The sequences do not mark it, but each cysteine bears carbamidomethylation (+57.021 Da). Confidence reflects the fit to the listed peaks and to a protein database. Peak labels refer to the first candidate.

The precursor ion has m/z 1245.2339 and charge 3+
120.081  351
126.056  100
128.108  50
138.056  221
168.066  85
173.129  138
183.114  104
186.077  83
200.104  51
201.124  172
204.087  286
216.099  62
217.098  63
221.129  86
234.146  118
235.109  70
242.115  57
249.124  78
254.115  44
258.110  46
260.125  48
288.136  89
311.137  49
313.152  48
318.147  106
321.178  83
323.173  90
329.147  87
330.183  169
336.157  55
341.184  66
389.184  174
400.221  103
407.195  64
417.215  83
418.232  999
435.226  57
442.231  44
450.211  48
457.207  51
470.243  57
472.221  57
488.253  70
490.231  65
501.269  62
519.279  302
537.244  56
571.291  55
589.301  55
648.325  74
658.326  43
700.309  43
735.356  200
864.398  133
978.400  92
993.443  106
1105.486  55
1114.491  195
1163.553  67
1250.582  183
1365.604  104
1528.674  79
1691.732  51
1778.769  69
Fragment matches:
y2+: 234.15
y3+: 321.18
y4+: 418.23
y5+: 519.28
y6+: 648.33
y7+: 735.36
y8+: 864.40
y9+: 993.44
y11+: 1163.55
y12+: 1250.58
y13+: 1365.60
y14+: 1528.67
y15+: 1691.73
y16+: 1778.77
y20++: 1114.49
b2+: 201.12
b4+: 435.23
y4-H2O+: 400.22
y5-H2O+: 501.27
y20-H2O++: 1105.49
b2-H2O+: 183.11
b3-H2O+: 330.18
b4-H2O+: 417.22
b5-H2O+: 488.25
b6-H2O+: 589.30
a2+: 173.13
int QA: 200.10
int SQ: 216.10
int FS-H2O: 217.10
int TF-CO: 221.13
int FS: 235.11
int SAT-H2O: 242.12
int TF: 249.12
int QE: 258.11
int SAT: 260.13
int AQE-H2O: 311.14
int PSQ: 313.15
int TFS-H2O: 318.15
int AQE: 329.15
int TFS: 336.16
int TFSA: 407.20
int AQEL: 442.23
int PSQH: 450.21
int QAQE: 457.21
int PSQHS: 537.24
int PSQHSY: 700.31
F immonium: 120.08
Sequence: VTFSATSQAQELQDPSQHSYYDSGLEESETPSSK
How sure: very strong, 99%
Could also be: n/a
Modifications: none; Molecular formula: C158H237N41O64; Order taken from the database: V1-T2, F3-S4, A5-D14, P15-H18, G24-L25, S33-K34

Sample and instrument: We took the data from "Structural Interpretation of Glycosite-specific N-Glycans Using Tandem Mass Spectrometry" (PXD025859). The peptides result from digestion with trypsin. Measured on Orbitrap Fusion Lumos (HCD).